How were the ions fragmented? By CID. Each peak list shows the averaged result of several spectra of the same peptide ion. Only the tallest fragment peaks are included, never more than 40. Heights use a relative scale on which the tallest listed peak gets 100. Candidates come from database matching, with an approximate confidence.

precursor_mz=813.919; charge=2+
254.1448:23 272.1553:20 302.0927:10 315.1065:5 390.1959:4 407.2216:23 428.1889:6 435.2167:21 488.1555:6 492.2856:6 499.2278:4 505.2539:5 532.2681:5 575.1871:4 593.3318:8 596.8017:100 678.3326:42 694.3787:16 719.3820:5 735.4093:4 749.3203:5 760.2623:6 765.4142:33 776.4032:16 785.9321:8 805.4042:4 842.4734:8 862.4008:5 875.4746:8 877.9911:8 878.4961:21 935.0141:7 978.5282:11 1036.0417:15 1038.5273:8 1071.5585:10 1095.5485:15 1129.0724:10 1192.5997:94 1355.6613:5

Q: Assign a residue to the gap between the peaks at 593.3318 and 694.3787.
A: A gap of 101.0469 fits threonine (T), residue mass 101.0477.

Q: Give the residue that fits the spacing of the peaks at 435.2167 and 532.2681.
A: The separation is 97.0514, consistent with proline (P) at residue mass 97.0528.

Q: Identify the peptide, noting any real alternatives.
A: ASLYPGC[Carbamidomethyl]IATTGLFR 0.99

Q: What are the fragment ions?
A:
b3-H2O+: 254.14
b3+: 272.16
internal PGC[Carbamidomethyl]: 315.11
a4+: 407.22
internal PGC[Carbamidomethyl]I: 428.19
b4+: 435.22
y4+: 492.29
internal PGC[Carbamidomethyl]IA: 499.23
b5+: 532.27
y5+: 593.33
y11++: 596.80
y12++: 678.33
y6+: 694.38
b7+: 749.32
y7+: 765.41
b8+: 862.40
y8+: 878.50
y9+: 1038.53
y10+: 1095.55
y11+: 1192.60
y12+: 1355.66

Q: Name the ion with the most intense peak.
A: m/z 596.8017 = y11++; the last 11 residues (PGCIATTGLFR), charge 2+.

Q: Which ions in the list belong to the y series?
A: y4, y5, y6, y7, y8, y9, y10, y11 and y12.

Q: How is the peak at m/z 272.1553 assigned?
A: m/z 272.1553 = b3+; the first 3 residues (ASL), charge 1+.